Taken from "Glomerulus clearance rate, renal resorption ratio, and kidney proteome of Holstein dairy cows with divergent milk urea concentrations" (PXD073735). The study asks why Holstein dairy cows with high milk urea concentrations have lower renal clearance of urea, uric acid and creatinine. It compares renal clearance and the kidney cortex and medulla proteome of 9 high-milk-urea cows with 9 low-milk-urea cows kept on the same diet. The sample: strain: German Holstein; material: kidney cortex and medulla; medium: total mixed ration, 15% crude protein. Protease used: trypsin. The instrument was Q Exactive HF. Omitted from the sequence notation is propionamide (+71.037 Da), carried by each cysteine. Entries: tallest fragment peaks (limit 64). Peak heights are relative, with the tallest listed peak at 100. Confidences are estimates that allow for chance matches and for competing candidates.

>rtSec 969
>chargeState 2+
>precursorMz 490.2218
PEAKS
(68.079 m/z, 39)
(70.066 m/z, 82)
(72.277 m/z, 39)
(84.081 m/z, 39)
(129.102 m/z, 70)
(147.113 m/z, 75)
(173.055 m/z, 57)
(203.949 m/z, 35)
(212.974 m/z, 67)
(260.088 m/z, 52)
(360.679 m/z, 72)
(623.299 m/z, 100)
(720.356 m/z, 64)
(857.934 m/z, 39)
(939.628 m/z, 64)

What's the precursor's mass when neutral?
By the relation M = (m/z − 1.00728) × 2, M is 978.429 Da.

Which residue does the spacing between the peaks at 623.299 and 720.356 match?
The difference is 97.057, which corresponds to proline (P), residue mass 97.053.

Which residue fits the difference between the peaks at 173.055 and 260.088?
They sit 87.033 apart, and that matches serine (S) (residue mass 87.032).

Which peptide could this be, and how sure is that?
DGSPPSEYK
Probability correct: 99%

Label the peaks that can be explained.
P immonium at 70.066, K-NH3 immonium at 84.081, y1-H2O at 129.102, y1 at 147.113, b2 at 173.055, b3 at 260.088, y6^2 at 360.679, y5 at 623.299, y6 at 720.356

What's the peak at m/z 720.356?
That's y6 at m/z 720.356, in other words the last 6 residues (PPSEYK), charge 1+.

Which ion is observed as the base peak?
The peak at m/z 623.299 is y5: the last 5 residues (PSEYK), charge 1+.

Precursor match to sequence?
m/z (calc) = 490.2220; error = -0.4 ppm.

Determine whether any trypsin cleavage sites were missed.
No site was missed.